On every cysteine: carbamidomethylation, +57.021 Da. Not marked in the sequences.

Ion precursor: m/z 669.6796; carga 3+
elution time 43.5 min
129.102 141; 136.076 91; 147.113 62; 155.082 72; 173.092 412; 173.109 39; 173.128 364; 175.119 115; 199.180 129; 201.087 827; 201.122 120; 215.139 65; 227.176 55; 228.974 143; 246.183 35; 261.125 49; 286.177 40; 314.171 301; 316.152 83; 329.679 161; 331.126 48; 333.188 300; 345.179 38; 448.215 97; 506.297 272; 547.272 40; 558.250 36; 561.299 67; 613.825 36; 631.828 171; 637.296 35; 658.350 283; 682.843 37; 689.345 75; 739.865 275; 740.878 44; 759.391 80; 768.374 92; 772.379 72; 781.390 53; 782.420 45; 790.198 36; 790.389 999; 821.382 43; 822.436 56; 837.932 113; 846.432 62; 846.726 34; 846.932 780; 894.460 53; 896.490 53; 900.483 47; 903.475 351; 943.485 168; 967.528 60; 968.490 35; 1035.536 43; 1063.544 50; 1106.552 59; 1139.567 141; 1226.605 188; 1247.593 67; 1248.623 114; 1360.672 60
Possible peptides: {"SIDVTKDPTEVFKAEAEK": "90%"}
Calculated mass: 2006.0208 Da | Share of listed intensity explained: 22% | Bonds covered: 6 of 17 | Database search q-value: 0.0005 | Neutral mass: 2006.017 Da | Residues the ladder does not order: S1-I2, V4-D7, P8-V11, F12-K13, A14-E17
Marked peaks: 173.128 a2+, 314.171 b6-NH3++, 658.350 y6-NH3+, 329.679 y6-NH3++, 129.102 y1-H2O+, 201.122 b2+, 1248.623 y11+, 837.932 y15-NH3++, 316.152 b3+, 759.391 b7+, 846.432 y15++, 147.113 y1+, 822.436 y7+, 547.272 y5+, 345.179 int(TKD)

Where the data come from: Sample details: organism: Metallosphaera javensis; material: whole cells; treatment: none (host monoculture). Protease for the digest: trypsin. Which instrument and fragmentation? Orbitrap Exploris 480 and HCD.